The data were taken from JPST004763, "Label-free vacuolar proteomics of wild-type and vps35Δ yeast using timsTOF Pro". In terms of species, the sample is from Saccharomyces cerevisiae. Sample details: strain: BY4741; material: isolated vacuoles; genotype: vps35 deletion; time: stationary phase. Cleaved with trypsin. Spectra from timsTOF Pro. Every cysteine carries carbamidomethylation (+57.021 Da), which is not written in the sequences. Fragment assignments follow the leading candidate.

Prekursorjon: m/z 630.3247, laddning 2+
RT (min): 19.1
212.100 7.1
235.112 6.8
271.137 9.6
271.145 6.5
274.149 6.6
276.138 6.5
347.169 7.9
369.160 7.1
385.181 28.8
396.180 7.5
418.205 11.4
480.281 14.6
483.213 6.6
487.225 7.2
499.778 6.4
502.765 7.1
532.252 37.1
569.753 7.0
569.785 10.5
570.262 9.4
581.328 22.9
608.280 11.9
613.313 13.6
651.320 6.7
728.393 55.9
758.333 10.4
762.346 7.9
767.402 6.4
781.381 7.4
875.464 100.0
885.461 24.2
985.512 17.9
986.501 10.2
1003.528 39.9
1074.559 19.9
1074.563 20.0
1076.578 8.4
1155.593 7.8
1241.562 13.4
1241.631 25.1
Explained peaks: y4 480.28 | y5 581.33 | y6 728.39 | y7 875.46 | y8 1003.53 | y9 1074.56 | b4 385.18 | b5 532.25 | y8-H2O 985.51 | y8-NH3 986.50 | b7-H2O 762.35 | int. AAQ 271.14 | int. AQF 347.17 | int. AAQF 418.21
Peptide call: NAAQFFTAYVK
P(correct): 0.99
Formula: C60H86N14O16
Monoisotopic mass: 1258.6346 Da
Mass error: +0.2 ppm
Intensity explained: 60%
Backbone bonds with an ion: 6 of 10
Precursor neutral mass: 1258.635 Da